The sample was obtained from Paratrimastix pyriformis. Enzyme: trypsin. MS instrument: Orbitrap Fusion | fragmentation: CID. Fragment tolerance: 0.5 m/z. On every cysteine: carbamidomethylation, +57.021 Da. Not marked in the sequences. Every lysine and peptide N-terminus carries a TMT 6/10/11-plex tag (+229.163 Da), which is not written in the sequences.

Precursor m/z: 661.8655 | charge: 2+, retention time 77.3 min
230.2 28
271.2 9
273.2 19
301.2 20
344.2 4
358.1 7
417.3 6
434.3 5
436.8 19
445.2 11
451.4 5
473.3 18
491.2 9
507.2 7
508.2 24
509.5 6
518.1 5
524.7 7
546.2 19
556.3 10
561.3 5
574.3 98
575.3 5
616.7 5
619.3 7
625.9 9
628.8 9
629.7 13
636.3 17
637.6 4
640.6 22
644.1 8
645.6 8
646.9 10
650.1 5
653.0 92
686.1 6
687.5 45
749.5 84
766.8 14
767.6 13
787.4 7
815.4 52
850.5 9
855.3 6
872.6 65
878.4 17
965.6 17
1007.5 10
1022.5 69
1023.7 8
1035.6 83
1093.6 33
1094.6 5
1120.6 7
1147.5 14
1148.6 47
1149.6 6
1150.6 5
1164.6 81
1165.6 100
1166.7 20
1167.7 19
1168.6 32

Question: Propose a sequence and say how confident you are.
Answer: AGSEIQGYLR
How sure: very high

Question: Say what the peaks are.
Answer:
451.4,y3 +YLR
508.2,y4 +G
636.3,y5 +Q
749.5,y6 +I
878.4,y7 +E
965.6,y8 +S
1022.5,y9 +G
301.2,b1 +A
358.1,b2 +G
445.2,b3 +S
574.3,b4 +E
687.5,b5 +I
815.4,b6 +Q
872.6,b7 +G
1035.6,b8 +Y
1148.6,b9 +L
271.2,y2-NH3
434.3,y3-NH3
491.2,y4-NH3
619.3,y5-NH3
556.3,b4-H2O
855.3,b7-NH3
273.2,a1
417.3,a3
546.2,a4
1007.5,a8
1120.6,a9
653.0,parent-H2O²⁺
575.3,b4 iso1
1023.7,y9 iso1
1149.6,b9 iso1

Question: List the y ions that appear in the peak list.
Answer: y3, y4, y5, y6, y7, y8 and y9.

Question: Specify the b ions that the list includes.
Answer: b1, b2, b3, b4, b5, b6, b7, b8 and b9.

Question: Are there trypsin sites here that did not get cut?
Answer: No, none.

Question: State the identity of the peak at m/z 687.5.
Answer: Peak m/z 687.5 -> b5: the first 5 residues (AGSEI), charge 1+.